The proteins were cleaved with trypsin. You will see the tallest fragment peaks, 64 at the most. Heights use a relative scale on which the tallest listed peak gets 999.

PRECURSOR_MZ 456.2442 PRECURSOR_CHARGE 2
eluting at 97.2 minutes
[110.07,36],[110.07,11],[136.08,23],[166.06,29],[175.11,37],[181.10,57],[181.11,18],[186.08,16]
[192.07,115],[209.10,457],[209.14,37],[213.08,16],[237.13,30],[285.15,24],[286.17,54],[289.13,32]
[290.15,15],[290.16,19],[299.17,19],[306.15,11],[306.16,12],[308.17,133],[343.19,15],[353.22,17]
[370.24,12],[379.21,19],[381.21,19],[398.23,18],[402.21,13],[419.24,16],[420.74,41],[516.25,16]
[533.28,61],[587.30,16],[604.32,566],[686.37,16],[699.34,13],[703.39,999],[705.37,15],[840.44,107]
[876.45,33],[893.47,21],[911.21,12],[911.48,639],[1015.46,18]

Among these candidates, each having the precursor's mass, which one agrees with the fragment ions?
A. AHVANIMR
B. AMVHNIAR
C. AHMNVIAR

A fits best. Matched b and y ions stand at 10 for A, 2 for B and 4 for C.

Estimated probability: 0.99
Fragment assignments: 703.39 -> y6, 911.48 -> parent, 604.32 -> y5, 209.10 -> b2, 308.17 -> b3, 840.44 -> y7, 533.28 -> y4, 181.10 -> b4-18^2, 420.74 -> y7^2, 110.07 -> immonium H, 289.13 -> y2-17, 285.15 -> int VAN, 299.17 -> int ANI, 290.16 -> b3-18, 379.21 -> b4, 516.25 -> y4-17, 419.24 -> y3, 587.30 -> y5-17, 686.37 -> y6-17, 402.21 -> y3-17, 306.16 -> y2